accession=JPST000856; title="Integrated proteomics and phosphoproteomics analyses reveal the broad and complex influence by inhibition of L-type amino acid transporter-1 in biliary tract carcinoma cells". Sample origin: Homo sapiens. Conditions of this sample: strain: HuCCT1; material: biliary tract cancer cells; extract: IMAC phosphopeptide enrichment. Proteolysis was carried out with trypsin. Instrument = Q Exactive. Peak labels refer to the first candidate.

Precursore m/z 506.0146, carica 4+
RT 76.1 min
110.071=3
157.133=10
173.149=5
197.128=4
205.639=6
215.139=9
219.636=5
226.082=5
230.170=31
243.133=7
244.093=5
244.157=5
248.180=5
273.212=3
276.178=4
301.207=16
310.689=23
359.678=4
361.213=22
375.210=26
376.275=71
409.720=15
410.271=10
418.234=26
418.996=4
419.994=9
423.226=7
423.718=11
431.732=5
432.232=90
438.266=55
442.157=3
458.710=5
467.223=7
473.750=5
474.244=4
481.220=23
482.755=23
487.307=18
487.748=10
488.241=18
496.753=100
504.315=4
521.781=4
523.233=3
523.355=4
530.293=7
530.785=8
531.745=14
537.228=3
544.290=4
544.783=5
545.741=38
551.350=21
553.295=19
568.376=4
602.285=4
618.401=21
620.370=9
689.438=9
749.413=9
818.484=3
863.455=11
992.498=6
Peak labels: y(1) at 376.275, y(3) at 618.401, y(4) at 689.438, y(5) at 818.484, b(1) at 301.207, b(2) at 438.266, b(2)^2+ at 219.636, b(3) at 551.350, b(3)^2+ at 276.178, b(4)^2+ at 359.678, b(6)^2+ at 481.220, b(7)^2+ at 545.741, b(8)^2+ at 602.285, y(2)-H2O at 487.307, y(2)-H2O^2+ at 244.157, b(4)-H3PO4 at 620.370, b(4)-H3PO4^2+ at 310.689, b(5)-H3PO4 at 749.413, b(5)-H3PO4^2+ at 375.210, b(6)-H3PO4 at 863.455, b(6)-H3PO4^2+ at 432.232, b(7)-H3PO4 at 992.498, b(7)-H3PO4^2+ at 496.753, b(7)-NH3^2+ at 537.228, b(8)-H3PO4^2+ at 553.295, a(1) at 273.212, a(2) at 410.271, a(3) at 523.355, int EL-CO at 215.139, int EN-H2O at 226.082, int EL at 243.133, int EN at 244.093, Imm-H at 110.071, tag ion at 230.170
Top hit: (tmt)-AHLS(ph)ENELEALEK(tmt) (high, 99%)
Monoisotopic mass: 2020.0284 Da
Mass error: +0.5 ppm
Cleavages seen: 10 of 12
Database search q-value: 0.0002
Source protein: RNA-binding protein 10 (RBM10, P98175)
Location: 794-806
Measured neutral mass: 2020.029 Da
Order not shown by the fragments: E5-N6, L11-E12